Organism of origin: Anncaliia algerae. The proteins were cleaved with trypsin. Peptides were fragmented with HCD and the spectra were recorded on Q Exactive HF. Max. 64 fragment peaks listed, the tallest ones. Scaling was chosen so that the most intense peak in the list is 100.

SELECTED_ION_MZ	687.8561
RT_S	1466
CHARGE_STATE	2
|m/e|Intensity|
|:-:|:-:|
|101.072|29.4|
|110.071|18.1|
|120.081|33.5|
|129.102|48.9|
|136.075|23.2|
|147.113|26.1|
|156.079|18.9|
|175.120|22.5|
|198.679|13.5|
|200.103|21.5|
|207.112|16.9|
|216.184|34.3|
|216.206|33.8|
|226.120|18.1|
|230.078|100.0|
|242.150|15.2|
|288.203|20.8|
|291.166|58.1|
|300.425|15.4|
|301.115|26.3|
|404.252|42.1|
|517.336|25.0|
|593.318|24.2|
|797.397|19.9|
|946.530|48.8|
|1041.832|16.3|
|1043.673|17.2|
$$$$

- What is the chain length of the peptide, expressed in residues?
  A total of 14 residues.

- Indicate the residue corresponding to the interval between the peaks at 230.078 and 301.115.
  Gap: 71.037 | Match: alanine (A) | Residue mass: 71.037

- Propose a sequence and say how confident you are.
  DGGAQGC(cam)VIIISGK
Probability: 99%

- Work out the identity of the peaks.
  147.113 -> y1, 291.166 -> y3, 404.252 -> y4, 517.336 -> y5, 946.530 -> y9, 230.078 -> b3, 301.115 -> b4, 129.102 -> y1-H2O, 593.318 -> y12-NH3 2+, 200.103 -> int AQ, 101.072 -> imm Q

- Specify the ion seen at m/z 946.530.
  You are looking at y9 at m/z 946.530, which corresponds to the last 9 residues (GCVIIISGK), charge 1+.

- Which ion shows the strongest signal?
  The ion b3 accounts for m/z 230.078: the first 3 residues (DGG), charge 1+.

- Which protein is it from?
  40S ribosomal protein S3 (H312_02565, A0A059EYZ1), residues 128 to 141.